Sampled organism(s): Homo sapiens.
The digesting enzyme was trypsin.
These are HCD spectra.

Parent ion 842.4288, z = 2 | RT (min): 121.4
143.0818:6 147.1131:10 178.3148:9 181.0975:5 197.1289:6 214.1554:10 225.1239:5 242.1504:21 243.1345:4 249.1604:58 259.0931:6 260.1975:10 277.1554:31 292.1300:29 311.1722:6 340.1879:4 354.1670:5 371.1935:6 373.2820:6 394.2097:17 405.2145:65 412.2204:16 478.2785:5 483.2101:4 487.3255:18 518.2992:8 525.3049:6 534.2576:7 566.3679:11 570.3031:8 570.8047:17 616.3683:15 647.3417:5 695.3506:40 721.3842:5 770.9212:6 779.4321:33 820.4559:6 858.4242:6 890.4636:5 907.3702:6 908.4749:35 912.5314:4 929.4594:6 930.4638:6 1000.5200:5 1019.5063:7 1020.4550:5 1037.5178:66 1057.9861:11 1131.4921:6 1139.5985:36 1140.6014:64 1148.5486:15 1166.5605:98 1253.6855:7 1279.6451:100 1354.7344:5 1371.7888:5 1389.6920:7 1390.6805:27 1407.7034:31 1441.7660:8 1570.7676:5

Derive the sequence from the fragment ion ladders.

The neutral mass is 1682.843 Da for the 2+ precursor at m/z 842.4288.

From the C-terminus, the y series, with water plus one proton (19.018) as its origin:
y1 147.1131: +128.0953 = K
y2 260.1975: +113.0844 = L/I
y3 373.2820: +113.0845 = L/I
y4 487.3255: +114.0435 = N
y5 616.3683: +129.0428 = E
y6 779.4321: +163.0638 = Y
y7 908.4749: +129.0428 = E
y8 1037.5178: +129.0429 = E
y9 1166.5605: +129.0427 = E
y10 1279.6451: +113.0846 = L/I
y11 1407.7034: +128.0583 = Q
y12 1570.7676: +163.0642 = Y
Delta (MH+ - last y): 113.08 = L/I

The b series goes from the N-terminus, and its starting value is a proton (1.007):
b2 277.1554: +276.1481 = tentatively L/I + Y, order unknown
b3 405.2145: +128.0591 = Q
b4 518.2992: +113.0847 = L/I
b5 647.3417: +129.0425 = E

We match the spectrum to IYQLEEEYENLLK, calculated mass 1682.840 Da. The steps do not tell L from I, so the letters chosen there are not shown by the ladders.

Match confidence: 0.99
Fragment matches: {"1279.6451": "y10", "1166.5605": "y9", "1037.5178": "y8", "405.2145": "b3", "249.1604": "a2", "695.3506": "y11-H2O++", "908.4749": "y7", "779.4321": "y6", "1407.7034": "y11", "277.1554": "b2", "292.1300": "int(YQ)", "1390.6805": "y11-NH3", "242.1504": "int(QL)", "487.3255": "y4", "616.3683": "y5", "1148.5486": "y9-H2O", "260.1975": "y2", "214.1554": "int(QL-CO)", "147.1131": "y1", "518.2992": "b4", "1019.5063": "y8-H2O", "1389.6920": "y11-H2O", "534.2576": "int(YQLE)", "371.1935": "int(QLE)", "373.2820": "y3", "259.0931": "int(EE)", "1570.7676": "y12", "890.4636": "y7-H2O", "225.1239": "int(LE-H2O)", "647.3417": "b5", "243.1345": "int(LE)"}